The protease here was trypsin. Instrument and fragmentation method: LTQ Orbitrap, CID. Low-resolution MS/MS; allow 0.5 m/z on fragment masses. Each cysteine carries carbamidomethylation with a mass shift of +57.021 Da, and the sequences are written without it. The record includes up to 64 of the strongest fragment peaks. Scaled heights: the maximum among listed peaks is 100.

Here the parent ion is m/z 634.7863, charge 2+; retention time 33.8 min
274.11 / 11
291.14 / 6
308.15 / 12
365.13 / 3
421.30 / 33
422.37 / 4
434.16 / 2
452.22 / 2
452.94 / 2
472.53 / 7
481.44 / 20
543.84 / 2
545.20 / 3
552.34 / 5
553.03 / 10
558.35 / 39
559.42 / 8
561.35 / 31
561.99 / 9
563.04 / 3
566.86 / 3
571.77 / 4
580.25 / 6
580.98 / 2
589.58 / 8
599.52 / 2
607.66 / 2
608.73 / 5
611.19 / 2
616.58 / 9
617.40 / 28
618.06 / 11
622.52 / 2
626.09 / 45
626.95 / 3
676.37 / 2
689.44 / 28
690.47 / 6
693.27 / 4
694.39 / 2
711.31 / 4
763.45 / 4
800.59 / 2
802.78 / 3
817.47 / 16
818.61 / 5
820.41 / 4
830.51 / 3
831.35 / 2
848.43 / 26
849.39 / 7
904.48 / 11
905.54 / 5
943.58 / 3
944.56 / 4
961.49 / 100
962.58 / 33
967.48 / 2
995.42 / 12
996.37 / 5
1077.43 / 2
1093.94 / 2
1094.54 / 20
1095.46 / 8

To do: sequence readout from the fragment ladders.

For the precursor at m/z 634.7863 in charge state 2+, the neutral mass is 1267.558 Da.

y ladder (C-terminus first), start = water + proton (19.018):
y2 274.11: +255.09 = a gap, perhaps R + V
y3 421.30: +147.19 = F
y4 558.35: +137.05 = H
y5 689.44: +131.09 = M
y6 817.47: +128.03 = K/Q
y7 904.48: +87.01 = S
y8 961.49: +57.01 = G
Whole peptide (MH+) minus the last y ion: 307.08 = a gap, perhaps C(+57.02) + F, or C(+57.02) + M(+15.99)

With a proton (1.007) as the starting point, the b ladder from the N-terminus reads:
b2 308.15: +307.14 = a gap, perhaps C(+57.02) + F, or C(+57.02) + M(+15.99)
b3 365.13: +56.98 = G
b4 452.22: +87.09 = S
b5 580.25: +128.03 = K/Q
b6 711.31: +131.06 = M
b7 848.43: +137.12 = H
b8 995.42: +146.99 = F
b9 1094.54: +99.12 = V
From: last b ion; to: whole peptide (MH+ - H2O); difference: 156.01 = R

Result: [307.14]GS(K/Q)MHFVR, incomplete where a mass is shown.

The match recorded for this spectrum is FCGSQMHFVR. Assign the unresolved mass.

FC[Carbamidomethyl] weighs 307.099, for the gap of 307.14.
Calculated mass 1267.559 Da; observed 1267.558 Da.

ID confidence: 0.99
Identified fragments:
274.11  y2
308.15  b2
365.13  b3
421.30  y3
422.37  y3 isotope
434.16  b4-H2O
452.22  b4
452.94  y7++
481.44  y8++
558.35  y4
559.42  y4 isotope
561.35  y9++
580.25  b5
626.09  parent-H2O++
689.44  y5
690.47  y5 isotope
693.27  b6-H2O
711.31  b6
817.47  y6
818.61  y6 isotope
848.43  b7
849.39  b7 isotope
904.48  y7
905.54  y7 isotope
943.58  y8-H2O
944.56  y8-NH3
961.49  y8
962.58  y8 isotope
995.42  b8
996.37  b8 isotope
1077.43  b9-NH3
1094.54  b9
1095.46  b9 isotope